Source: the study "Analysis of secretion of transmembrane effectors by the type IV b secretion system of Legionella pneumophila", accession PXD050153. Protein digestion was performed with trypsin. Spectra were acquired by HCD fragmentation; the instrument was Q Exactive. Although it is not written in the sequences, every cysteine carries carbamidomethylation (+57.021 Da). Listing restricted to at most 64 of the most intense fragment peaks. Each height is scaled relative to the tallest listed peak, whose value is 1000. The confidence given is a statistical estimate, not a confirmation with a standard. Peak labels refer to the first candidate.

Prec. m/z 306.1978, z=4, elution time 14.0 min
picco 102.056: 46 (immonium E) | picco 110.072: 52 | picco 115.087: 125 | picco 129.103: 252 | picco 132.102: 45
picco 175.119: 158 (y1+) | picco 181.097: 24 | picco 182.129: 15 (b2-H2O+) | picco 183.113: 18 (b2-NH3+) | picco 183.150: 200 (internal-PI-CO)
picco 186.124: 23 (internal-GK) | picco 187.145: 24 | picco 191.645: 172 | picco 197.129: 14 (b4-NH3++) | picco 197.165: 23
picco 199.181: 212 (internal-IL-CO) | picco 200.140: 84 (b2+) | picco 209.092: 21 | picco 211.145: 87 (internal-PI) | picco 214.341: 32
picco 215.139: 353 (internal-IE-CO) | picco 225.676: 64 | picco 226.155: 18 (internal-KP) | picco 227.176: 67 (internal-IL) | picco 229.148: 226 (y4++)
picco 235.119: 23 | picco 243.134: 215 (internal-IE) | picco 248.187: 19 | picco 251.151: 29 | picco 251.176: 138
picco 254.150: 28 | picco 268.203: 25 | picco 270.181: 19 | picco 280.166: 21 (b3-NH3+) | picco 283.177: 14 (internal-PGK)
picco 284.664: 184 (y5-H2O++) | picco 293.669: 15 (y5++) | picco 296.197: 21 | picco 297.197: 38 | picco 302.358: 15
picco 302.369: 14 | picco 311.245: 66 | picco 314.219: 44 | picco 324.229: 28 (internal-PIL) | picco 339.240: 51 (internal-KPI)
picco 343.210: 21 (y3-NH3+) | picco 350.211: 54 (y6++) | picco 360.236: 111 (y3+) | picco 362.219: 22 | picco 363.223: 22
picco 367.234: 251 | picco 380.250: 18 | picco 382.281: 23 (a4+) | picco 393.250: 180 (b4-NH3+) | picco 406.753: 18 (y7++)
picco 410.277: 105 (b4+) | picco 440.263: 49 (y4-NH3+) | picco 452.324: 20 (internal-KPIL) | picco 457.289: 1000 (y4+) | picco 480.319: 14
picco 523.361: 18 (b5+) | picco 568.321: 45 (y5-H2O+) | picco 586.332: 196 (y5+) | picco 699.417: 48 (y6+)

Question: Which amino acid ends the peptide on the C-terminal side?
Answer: Arginine (R).

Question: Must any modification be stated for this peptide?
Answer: None to report.

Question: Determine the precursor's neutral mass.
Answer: Evaluating 4 × (m/z − 1.00728) gives 1220.762 Da.

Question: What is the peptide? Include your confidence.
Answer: AKPILIEPGKR 98%

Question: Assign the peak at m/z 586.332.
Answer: For m/z 586.332, the assignment is y5+: the last 5 residues (EPGKR), charge 1+.

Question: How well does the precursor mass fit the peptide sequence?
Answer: Using the theoretical m/z of 306.1974, one obtains an error of +1.3 ppm.

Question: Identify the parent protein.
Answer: Putative copper efflux ATPase (copA2, Q8RNQ3), residues 718 to 728; it is shared, with other genes numbering 3.

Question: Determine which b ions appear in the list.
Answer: b2, b4 and b5.